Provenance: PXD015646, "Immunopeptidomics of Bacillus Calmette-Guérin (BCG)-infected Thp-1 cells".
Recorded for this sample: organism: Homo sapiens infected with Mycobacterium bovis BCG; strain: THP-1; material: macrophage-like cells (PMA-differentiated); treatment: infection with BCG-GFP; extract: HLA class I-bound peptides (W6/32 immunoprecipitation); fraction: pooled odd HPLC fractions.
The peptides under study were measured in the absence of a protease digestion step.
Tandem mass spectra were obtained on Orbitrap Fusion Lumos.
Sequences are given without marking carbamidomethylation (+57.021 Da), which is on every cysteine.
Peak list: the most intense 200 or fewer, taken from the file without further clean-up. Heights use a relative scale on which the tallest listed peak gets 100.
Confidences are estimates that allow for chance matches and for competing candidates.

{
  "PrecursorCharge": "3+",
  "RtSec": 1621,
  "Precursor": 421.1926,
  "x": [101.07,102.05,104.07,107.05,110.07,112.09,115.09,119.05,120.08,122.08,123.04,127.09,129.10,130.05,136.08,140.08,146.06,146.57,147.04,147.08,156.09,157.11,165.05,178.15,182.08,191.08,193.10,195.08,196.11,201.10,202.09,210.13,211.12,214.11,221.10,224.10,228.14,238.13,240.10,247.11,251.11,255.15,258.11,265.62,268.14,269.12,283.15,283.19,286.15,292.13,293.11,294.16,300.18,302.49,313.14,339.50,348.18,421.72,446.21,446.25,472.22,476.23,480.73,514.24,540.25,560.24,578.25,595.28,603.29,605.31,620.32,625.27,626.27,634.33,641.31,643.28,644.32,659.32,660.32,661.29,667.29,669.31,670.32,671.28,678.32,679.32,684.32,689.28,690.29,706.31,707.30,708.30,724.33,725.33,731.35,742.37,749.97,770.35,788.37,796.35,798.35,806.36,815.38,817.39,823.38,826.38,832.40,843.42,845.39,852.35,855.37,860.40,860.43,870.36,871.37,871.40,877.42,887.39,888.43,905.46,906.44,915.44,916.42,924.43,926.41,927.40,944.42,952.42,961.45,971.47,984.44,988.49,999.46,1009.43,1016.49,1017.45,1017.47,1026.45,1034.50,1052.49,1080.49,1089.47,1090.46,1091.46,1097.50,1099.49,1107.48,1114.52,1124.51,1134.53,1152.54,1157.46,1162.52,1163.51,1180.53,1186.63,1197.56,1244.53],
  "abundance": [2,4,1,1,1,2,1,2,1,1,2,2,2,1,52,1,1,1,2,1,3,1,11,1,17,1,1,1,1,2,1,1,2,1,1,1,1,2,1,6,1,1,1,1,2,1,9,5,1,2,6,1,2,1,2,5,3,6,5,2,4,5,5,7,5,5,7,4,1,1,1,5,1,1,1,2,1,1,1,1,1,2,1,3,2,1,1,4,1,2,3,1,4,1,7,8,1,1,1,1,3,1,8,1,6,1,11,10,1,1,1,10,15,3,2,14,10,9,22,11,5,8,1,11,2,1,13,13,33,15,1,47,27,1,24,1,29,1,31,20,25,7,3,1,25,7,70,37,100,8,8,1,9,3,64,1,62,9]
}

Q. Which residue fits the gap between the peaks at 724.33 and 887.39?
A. It works out to 163.06, which fits tyrosine (Y) (residue mass 163.06).

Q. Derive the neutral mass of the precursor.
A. 1260.556 Da, i.e. (m/z − 1.00728) × 3.

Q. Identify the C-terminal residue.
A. It is tyrosine (Y).

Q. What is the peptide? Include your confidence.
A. M[+15.9949]ARYEREQY [very strong, 99%]

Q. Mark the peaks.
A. 182.08 -> y1, 595.28 -> y4, 724.33 -> y5, 887.39 -> y6, 1114.52 -> y8, 667.29 -> b5, 823.38 -> b6, 952.42 -> b7, 1080.49 -> b8, 292.13 -> y2-H2O, 293.11 -> y2-NH3, 578.25 -> y4-NH3, 706.31 -> y5-H2O, 707.30 -> y5-NH3, 870.36 -> y6-NH3, 1026.45 -> y7-NH3, 1097.50 -> y8-NH3, 603.29 -> b5-CH4SO, 806.36 -> b6-NH3, 888.43 -> b7-CH4SO, 1016.49 -> b8-CH4SO, 191.08 -> a2, 924.43 -> a7, 1052.49 -> a8, 101.07 -> imm(Q), 102.05 -> imm(E), 112.09 -> imm(R-NH3), 136.08 -> imm(Y), 708.30 -> y5-NH3 isotope, 725.33 -> y5 isotope